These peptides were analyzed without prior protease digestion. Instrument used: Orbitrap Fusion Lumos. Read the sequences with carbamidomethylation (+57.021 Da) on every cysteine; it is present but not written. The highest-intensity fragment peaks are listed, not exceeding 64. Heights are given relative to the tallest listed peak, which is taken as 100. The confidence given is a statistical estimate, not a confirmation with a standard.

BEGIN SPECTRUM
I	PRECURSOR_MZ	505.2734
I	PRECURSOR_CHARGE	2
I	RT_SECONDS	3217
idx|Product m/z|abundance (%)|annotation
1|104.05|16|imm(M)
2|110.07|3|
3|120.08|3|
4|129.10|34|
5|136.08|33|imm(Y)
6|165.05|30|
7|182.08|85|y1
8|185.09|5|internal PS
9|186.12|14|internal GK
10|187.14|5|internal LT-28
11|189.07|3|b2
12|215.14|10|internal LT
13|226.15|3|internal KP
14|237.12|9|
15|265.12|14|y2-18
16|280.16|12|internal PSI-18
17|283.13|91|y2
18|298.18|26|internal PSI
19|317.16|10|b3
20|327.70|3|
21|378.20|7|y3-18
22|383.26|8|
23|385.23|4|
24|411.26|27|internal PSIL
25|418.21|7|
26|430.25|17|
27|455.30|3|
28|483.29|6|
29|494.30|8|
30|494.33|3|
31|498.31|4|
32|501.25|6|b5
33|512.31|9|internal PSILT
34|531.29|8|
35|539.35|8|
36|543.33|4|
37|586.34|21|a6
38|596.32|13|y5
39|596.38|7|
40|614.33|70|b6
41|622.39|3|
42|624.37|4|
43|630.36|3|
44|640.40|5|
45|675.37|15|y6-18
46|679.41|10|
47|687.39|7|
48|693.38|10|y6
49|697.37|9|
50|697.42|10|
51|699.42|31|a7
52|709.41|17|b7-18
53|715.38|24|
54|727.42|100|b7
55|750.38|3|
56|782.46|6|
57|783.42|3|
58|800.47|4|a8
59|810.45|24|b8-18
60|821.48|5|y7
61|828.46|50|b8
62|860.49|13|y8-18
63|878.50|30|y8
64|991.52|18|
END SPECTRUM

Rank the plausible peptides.
1. MGKPSILTY - 99%

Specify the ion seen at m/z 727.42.
Assignment for m/z 727.42: b7, i.e. the first 7 residues (MGKPSIL), charge 1+.